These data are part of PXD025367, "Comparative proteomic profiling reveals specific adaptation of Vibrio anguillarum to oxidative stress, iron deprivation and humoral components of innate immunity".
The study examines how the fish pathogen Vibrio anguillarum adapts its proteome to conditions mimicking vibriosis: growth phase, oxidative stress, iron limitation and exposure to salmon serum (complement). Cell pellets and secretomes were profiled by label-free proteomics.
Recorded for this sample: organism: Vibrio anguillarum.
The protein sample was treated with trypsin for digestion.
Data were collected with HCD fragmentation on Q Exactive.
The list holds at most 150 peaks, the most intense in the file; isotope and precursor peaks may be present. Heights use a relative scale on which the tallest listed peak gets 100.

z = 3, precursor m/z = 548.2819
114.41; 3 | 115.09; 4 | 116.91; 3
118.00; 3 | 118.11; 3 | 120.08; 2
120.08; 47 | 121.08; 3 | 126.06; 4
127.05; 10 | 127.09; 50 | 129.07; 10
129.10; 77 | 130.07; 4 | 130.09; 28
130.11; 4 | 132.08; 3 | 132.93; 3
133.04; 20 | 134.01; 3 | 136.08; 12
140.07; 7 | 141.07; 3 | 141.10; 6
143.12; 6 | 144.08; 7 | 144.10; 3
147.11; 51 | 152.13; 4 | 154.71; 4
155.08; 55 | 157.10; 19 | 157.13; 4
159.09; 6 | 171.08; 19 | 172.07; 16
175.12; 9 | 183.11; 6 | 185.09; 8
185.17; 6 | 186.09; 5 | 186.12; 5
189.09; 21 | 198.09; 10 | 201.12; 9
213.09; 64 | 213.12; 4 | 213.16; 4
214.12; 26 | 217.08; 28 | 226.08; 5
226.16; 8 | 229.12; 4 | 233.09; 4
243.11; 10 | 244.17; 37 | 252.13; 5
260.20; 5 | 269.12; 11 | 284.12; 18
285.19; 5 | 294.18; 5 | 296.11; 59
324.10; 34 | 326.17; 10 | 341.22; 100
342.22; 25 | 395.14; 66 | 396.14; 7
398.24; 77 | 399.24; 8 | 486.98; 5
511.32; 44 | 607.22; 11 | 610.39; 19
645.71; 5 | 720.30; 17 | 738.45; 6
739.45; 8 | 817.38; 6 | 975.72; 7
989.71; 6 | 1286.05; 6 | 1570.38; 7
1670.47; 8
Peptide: C(+57.02)YAPDIANGAVIGPPK [99%]
Molecular formula: C73H115N19O22S | Calculated mass: 1641.8185 Da | Explained intensity: 72% | Bond coverage: 11 of 15 | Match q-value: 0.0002 | Residues the ladder does not order: C1-Y2, P4-D5, A7-N8, G9-A10
Marked peaks: 127.09 = internal GP-CO, 129.07 = internal GA, 129.10 = y1-H2O, 130.09 = y1-NH3, 130.11 = y1-H2O iso1, 133.04 = a1, 136.08 = Imm-Y, 144.08 = internal NG-CO, 147.11 = y1, 155.08 = internal GP, 172.07 = internal NG, 185.09 = internal PD-CO, 185.17 = internal VI-CO, 186.09 = internal AN, 201.12 = internal DI-CO, 213.09 = internal PD, 213.16 = internal VI, 226.16 = y2-H2O, 229.12 = internal DI, 243.11 = internal ANG, 244.17 = y2, 252.13 = internal GPP, 284.12 = internal APD, 296.11 = a2, 324.10 = b2, 326.17 = internal PDI, 341.22 = y3, 342.22 = y3 iso1, 395.14 = b3, 396.14 = b3 iso1, 398.24 = y4, 399.24 = y4 iso1, 511.32 = y5, 607.22 = b5, 610.39 = y6, 720.30 = b6, 738.45 = y8